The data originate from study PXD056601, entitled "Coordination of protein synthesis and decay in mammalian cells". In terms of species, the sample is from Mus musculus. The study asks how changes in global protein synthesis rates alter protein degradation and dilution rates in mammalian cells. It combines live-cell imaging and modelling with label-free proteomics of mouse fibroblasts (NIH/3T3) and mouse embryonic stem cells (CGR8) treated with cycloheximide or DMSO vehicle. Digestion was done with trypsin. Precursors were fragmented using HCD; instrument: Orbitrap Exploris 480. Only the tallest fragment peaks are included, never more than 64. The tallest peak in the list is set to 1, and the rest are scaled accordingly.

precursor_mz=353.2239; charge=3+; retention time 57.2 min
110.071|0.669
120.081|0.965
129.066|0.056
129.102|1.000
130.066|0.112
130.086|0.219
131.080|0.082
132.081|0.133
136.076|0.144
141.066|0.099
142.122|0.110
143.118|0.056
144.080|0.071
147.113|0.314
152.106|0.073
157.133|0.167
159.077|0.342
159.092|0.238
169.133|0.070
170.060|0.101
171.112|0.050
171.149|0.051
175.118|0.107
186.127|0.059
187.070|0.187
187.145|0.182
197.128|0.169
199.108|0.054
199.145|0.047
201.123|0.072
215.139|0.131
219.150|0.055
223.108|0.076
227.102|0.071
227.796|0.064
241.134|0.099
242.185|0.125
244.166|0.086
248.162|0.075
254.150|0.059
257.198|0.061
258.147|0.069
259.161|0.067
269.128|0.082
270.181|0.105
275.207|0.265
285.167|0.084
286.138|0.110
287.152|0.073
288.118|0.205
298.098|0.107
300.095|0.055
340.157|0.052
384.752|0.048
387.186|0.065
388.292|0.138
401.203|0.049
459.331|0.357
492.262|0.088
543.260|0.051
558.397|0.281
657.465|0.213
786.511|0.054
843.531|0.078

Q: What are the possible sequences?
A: {"LTGEVVALKK": 0.99}

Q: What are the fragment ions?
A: 147.11: y1, 275.21: y2, 388.29: y3, 459.33: y4, 558.40: y5, 657.47: y6, 786.51: y7, 843.53: y8, 215.14: b2, 401.20: b4, 129.10: y1-H2O, 130.09: y1-NH3, 257.20: y2-H2O, 384.75: y7-H2O++, 197.13: b2-H2O, 254.15: b3-H2O, 187.15: a2, 244.17: a3, 270.18: internal-VVA, 286.14: internal-GEV, 288.12: internal-TGE, 387.19: internal-TGEV

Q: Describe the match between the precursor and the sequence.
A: Theory gives m/z 353.2254; the error is then -4.2 ppm.

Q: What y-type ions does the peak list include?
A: y1, y2, y3, y4, y5, y6, y7 and y8.